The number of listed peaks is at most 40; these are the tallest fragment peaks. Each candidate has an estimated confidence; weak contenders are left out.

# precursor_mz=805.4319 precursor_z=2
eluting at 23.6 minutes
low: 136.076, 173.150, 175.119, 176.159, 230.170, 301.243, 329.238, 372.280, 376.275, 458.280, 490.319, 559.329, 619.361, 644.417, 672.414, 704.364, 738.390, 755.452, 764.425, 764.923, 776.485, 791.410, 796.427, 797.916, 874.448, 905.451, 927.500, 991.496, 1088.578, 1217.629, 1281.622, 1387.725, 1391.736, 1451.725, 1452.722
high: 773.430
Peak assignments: 376.275: y1 | 490.319: y2 | 619.361: y3 | 791.410: y5 | 1281.622: y9 | 329.238: b1 | 458.280: b2 | 559.329: b3 | 672.414: b4 | 991.496: b7 | 874.448: y6-64 | 1088.578: y8-64 | 755.452: b5-64 | 927.500: b7-64 | 301.243: a1 | 644.417: a4 | 773.430: prec-64^2 | 796.427: prec-18^2 | 230.170: cleaved tag
Putative IDs: {"[+229.1629]-VETLM[+15.9949]GDENK[+229.1629]": "secure, 99%"}
Formula: C62[13C]8H118N14[15N]2O24S; Calculated mass: 1608.8435 Da; Bonds covered: 8 of 9; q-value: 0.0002; From protein: Polyribonucleotide nucleotidyltransferase (pnp, A0ABX6NLN8); Stretches of unproven order: G6-D7

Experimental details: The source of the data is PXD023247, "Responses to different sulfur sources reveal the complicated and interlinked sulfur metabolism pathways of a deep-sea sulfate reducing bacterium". The biological material was derived from Oceanidesulfovibrio marinus. Sample conditions: run type: fraction series; strain: CS1; material: cells. Proteolysis: trypsin. Acquisition details: instrument Q Exactive Plus, fragmentation HCD.